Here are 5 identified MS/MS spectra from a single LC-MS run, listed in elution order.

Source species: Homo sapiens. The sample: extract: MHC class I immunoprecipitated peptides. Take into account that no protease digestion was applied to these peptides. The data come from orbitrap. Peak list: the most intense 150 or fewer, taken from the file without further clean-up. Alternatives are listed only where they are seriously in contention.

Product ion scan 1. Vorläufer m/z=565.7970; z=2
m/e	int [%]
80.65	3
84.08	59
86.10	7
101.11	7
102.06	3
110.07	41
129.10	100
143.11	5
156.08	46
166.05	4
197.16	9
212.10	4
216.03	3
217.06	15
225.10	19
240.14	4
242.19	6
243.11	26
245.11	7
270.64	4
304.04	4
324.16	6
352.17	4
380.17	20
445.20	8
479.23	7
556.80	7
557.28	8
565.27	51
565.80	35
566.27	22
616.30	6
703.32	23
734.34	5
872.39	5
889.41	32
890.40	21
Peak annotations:
  156.08 y1 +H
  243.11 y2 +S
  380.17 y3 +H
  479.23 y4 +V
  616.30 y5 +H
  703.32 y6 +S
  352.17 y6++
  889.41 y7 +W
  445.20 y7++
  242.19 b2 +KI
  225.10 y2-H2O
  101.11 a1
  556.80 p-H2O++
  557.28 p-NH3++
  84.08 immonium K-NH3
  86.10 immonium L/I
  110.07 immonium H
Leading candidate: KIWSHVHSH 99%

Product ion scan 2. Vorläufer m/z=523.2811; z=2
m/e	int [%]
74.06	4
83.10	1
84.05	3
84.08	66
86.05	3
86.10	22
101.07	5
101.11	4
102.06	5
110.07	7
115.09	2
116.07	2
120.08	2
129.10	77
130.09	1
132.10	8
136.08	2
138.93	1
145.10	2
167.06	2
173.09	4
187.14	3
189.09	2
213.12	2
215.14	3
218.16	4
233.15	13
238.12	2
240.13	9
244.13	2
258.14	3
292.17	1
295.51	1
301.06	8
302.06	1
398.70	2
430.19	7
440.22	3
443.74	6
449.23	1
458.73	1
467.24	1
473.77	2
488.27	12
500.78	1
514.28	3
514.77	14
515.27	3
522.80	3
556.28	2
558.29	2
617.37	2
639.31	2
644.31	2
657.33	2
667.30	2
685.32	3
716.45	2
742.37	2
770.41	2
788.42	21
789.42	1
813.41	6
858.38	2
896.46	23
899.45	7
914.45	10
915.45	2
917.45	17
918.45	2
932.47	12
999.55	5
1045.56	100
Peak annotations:
  132.10 y1 +I
  233.15 y2 +T
  488.27 y5 +PSA
  788.42 y8 +GDK
  917.45 y9 +E
  258.14 b2 +KE
  430.19 b4 +GD
  558.29 b5 +K
  742.37 b7 +PS
  813.41 b8 +A
  914.45 b9 +T
  215.14 y2-H2O
  770.41 y8-H2O
  899.45 y9-H2O
  240.13 b2-H2O
  398.70 b8-NH3++
  896.46 b9-H2O
  449.23 b9-NH3++
  101.11 a1
  514.28 p-H2O++
  514.77 p-NH3++
  1045.56 p
  74.06 immonium T
  84.05 immonium E-H2O
  84.08 immonium K-NH3
  86.10 immonium L/I
  102.06 immonium E
  918.45 y9 M+1
Leading candidate: KEGDKPSATI 99%

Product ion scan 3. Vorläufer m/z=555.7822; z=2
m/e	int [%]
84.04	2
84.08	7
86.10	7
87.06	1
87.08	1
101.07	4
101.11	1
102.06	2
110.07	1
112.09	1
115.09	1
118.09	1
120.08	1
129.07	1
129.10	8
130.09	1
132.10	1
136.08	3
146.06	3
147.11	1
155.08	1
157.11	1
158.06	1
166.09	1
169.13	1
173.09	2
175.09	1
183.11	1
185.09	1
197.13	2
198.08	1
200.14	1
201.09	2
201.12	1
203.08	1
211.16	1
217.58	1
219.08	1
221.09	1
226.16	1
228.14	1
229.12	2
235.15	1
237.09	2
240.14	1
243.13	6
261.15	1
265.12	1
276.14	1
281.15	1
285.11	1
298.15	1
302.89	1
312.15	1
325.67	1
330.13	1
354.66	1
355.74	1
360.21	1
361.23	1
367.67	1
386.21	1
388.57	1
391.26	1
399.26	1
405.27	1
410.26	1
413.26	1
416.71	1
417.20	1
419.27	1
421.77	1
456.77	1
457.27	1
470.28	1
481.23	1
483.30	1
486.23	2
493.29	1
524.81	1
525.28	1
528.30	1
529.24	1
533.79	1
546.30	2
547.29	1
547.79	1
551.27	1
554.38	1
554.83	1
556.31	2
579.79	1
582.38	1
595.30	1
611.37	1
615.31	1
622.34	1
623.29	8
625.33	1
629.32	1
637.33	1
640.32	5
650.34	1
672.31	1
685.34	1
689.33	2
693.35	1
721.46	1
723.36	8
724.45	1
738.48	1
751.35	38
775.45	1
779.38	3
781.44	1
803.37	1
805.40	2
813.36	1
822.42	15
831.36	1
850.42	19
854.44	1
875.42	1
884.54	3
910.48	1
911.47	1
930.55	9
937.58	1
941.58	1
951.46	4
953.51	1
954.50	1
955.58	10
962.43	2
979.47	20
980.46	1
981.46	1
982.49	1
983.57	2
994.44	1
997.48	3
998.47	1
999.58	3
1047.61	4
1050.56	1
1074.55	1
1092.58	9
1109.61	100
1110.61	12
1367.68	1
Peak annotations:
  132.10 y1 +I
  261.15 y2 +E
  360.21 y3 +V
  625.33 y5 +HQ
  781.44 y6 +R
  910.48 y7 +E
  201.09 b2 +AE
  330.13 b3 +E
  486.23 b4 +R
  623.29 b5 +H
  312.15 b5++
  751.35 b6 +Q
  850.42 b7 +V
  979.47 b8 +E
  243.13 y2-H2O
  416.71 b7-H2O++
  417.20 b7-NH3++
  962.43 b8-NH3
  481.23 b8-H2O++
  173.09 a2
  595.30 a5
  723.36 a6
  822.42 a7
  951.46 a8
  551.27 internal ERHQ
  84.04 immonium E-H2O
  86.10 immonium L/I
  101.07 immonium Q
  102.06 immonium E
  110.07 immonium H
  112.09 immonium R-NH3
  980.46 b8 M+1
  981.46 b8 M+2
Leading candidate: AEERHQVEI 99%

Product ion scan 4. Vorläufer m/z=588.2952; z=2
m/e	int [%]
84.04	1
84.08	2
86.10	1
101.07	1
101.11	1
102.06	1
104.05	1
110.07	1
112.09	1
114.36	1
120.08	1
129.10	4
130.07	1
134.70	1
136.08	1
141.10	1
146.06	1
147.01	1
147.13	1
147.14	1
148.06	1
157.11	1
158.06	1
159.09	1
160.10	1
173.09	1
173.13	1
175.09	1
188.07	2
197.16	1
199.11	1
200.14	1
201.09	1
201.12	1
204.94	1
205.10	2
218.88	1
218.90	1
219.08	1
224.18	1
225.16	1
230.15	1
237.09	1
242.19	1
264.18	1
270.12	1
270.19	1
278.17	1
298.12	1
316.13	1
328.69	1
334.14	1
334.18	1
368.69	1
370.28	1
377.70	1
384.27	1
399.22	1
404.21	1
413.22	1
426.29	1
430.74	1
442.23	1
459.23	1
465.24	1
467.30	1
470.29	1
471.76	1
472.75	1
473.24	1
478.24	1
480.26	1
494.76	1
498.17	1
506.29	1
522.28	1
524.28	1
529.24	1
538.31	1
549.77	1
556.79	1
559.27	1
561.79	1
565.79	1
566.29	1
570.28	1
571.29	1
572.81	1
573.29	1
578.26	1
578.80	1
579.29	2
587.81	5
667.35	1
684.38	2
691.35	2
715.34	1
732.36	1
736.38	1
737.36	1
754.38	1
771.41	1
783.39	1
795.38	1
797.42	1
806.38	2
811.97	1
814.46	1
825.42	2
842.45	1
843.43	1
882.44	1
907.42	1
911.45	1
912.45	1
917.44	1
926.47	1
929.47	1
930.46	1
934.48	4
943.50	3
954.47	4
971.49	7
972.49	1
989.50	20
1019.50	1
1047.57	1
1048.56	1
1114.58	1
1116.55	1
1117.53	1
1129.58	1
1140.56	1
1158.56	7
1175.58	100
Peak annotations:
  205.10 y1 +W
  334.14 y2 +E
  1019.50 y8
  270.19 b2 +RL
  426.29 b3 +R
  278.17 b4++ +E
  684.38 b5 +E
  771.41 b6 +S
  842.45 b7 +A
  971.49 b8 +E
  316.13 y2-H2O
  538.31 b4-NH3
  667.35 b5-NH3
  334.18 b5-NH3++
  754.38 b6-NH3
  377.70 b6-NH3++
  825.42 b7-NH3
  413.22 b7-NH3++
  954.47 b8-NH3
  814.46 a7
  943.50 a8
  579.29 p-H2O++
  1175.58 p
  84.04 immonium E-H2O
  86.10 immonium L/I
  102.06 immonium E
  112.09 immonium R-NH3
  159.09 immonium W
  160.10 immonium W M+1
  972.49 b8 M+1
Leading candidate: RLREESAEW 90%

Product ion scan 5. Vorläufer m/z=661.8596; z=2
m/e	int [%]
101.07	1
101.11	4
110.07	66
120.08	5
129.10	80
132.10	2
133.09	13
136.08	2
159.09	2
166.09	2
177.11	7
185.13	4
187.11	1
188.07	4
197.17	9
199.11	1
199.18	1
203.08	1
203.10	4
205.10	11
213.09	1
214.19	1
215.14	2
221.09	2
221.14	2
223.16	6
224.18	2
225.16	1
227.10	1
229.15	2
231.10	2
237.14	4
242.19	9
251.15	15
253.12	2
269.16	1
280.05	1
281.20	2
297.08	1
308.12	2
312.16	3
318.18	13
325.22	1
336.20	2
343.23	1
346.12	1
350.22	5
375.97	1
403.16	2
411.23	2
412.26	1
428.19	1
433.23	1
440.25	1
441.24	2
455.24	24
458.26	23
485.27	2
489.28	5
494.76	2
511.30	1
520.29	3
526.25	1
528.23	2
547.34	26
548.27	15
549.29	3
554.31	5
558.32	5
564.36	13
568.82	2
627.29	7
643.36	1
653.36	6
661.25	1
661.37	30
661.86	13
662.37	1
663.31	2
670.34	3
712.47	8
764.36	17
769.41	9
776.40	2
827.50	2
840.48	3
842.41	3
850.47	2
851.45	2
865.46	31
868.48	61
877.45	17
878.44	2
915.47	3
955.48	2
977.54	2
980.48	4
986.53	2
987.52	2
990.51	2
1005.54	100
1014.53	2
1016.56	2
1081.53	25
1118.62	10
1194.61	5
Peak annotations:
  205.10 y1 +W
  318.18 y2 +I
  455.24 y3 +H
  554.31 y4 +V
  865.46 y7 +PDV
  433.23 y7++
  980.48 y8 +D
  1081.53 y9 +T
  1194.61 y10 +I
  242.19 b2 +KI
  343.23 b3 +T
  458.26 b4 +D
  670.34 b6 +PD
  769.41 b7 +V
  868.48 b8 +V
  1005.54 b9 +H
  1118.62 b10 +I
  224.18 b2-H2O
  225.16 b2-NH3
  325.22 b3-H2O
  440.25 b4-H2O
  441.24 b4-NH3
  269.16 b5-H2O++
  850.47 b8-H2O
  851.45 b8-NH3
  987.52 b9-H2O
  494.76 b9-NH3++
  101.11 a1
  214.19 a2
  840.48 a8
  977.54 a9
  661.86 p++
  213.09 internal DP
  215.14 internal IT
  223.16 internal HI-CO
  237.14 internal VH
  251.15 internal HI
  312.16 internal PDV
  336.20 internal VVH
  350.22 internal VHI
  411.23 internal PDVV
  661.37 internal PDVVHI
  110.07 immonium H
  159.09 immonium W
  662.37 internal PDVVHI M+1
Leading candidate: KITDPDVVHIW 99%